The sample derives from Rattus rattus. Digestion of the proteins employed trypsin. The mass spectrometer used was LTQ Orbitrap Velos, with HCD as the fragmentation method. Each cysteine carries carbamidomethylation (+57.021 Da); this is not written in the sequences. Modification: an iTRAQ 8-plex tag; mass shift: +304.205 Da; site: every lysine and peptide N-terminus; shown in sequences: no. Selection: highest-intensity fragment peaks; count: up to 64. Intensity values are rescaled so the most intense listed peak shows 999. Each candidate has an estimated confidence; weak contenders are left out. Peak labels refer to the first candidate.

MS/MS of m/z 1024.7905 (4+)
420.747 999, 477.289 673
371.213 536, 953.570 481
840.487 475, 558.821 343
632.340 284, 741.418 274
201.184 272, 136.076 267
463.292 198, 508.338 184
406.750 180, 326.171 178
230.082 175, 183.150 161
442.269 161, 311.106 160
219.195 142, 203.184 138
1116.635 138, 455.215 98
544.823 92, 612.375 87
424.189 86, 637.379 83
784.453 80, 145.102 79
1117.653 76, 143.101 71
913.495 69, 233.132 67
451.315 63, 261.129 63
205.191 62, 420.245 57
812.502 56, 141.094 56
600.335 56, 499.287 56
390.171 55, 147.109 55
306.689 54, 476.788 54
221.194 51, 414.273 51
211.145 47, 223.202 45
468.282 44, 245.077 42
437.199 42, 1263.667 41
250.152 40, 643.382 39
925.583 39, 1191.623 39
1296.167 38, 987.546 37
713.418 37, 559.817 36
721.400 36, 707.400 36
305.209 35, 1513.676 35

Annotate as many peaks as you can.
451.315 is y1; 508.338 is y2; 637.379 is y3; 784.453 is y4; 913.495 is y5; 987.546 is y11^2+; 1296.167 is y16^2+; 442.269 is b1; 499.287 is b2; 250.152 is b2^2+; 612.375 is b3; 306.689 is b3^2+; 741.418 is b4; 371.213 is b4^2+; 840.487 is b5; 420.747 is b5^2+; 953.570 is b6; 477.289 is b6^2+; 1116.635 is b7; 558.821 is b7^2+; 1263.667 is b8; 632.340 is b8^2+; 468.282 is b6-H2O^2+; 414.273 is a1; 713.418 is a4; 812.502 is a5; 925.583 is a6; 183.150 is int. PI-CO; 211.145 is int. PI; 233.132 is int. M(+15.99)I-CO; 245.077 is int. DE; 261.129 is int. M(+15.99)I; 311.106 is int. YM(+15.99); 326.171 is int. PID; 390.171 is int. M(+15.99)IE; 424.189 is int. IYM(+15.99); 455.215 is int. EPID; 136.076 is Y immonium; 305.209 is cleaved tag; 1117.653 is b7 M+1

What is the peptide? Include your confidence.
HGLEVIYM(+15.99)IEPIDEYCVQQLKEFEGK
Certainty: 99%

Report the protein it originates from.
Heat shock protein HSP 90-alpha (Hsp90aa1, P82995, Rattus norvegicus), residues 515 to 540; it is shared, with other genes numbering 3.

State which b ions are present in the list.
b1, b2, b3, b4, b5, b6, b7 and b8.

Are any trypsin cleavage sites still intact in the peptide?
Total missed: 1 (after K21).

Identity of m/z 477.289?
The identity of the m/z 477.289 peak is b6^2+: the first 6 residues (HGLEVI), charge 2+.